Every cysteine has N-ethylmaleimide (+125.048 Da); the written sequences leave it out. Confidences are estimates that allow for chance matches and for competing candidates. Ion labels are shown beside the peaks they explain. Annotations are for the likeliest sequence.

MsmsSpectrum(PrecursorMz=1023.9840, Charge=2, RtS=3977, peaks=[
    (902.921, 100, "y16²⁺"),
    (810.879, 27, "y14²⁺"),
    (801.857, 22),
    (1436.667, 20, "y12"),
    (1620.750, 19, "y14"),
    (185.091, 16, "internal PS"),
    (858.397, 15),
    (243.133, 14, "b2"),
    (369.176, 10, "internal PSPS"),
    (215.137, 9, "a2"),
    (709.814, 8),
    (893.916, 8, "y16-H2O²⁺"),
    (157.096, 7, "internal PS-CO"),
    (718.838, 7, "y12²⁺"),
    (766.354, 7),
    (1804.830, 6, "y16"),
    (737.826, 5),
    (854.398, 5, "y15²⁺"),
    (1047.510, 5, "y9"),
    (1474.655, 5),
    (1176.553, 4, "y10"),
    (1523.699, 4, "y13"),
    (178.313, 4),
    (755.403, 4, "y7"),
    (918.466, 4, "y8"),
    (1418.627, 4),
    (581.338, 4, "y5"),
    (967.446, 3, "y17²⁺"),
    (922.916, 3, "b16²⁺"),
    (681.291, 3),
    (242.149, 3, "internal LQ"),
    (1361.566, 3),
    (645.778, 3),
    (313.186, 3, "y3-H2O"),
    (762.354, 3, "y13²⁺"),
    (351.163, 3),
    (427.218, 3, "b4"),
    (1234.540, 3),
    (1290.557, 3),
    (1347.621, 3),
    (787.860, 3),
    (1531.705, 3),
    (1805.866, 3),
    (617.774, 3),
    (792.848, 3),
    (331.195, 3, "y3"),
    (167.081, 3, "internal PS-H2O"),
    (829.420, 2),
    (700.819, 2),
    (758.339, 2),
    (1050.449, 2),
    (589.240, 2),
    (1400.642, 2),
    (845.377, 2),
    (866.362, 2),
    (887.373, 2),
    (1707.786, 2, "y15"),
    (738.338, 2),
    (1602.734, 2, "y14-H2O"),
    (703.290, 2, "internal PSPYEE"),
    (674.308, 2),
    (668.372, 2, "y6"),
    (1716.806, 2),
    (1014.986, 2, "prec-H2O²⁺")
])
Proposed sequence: IEPSPSPYEEYSSHLQLA - 99%
Chemical formula: C92H135N21O32
Calculated monoisotopic mass: 2045.9582 Da
Cleavages seen: 14 of 17
Protein: Small ribosomal subunit protein uS5 (FGENESH: predicted gene_3.548, A0A061AXW8)
Taxon: Rhodotorula toruloides
Neutral mass: 2045.953 Da
Cleavage: one end was not made by the enzyme
Order not shown by the fragments: P7-Y8, H14-L15, L17-A18

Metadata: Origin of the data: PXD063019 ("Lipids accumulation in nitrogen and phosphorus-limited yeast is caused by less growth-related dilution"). Species in the dataset: Yarrowia lipolytica and Rhodotorula toruloides. The sample: strain: IFO0880; material: cells; method: label-free data-dependent acquisition, Orbitrap Fusion Lumos. The digest was prepared with trypsin. Fragment ions were generated by HCD.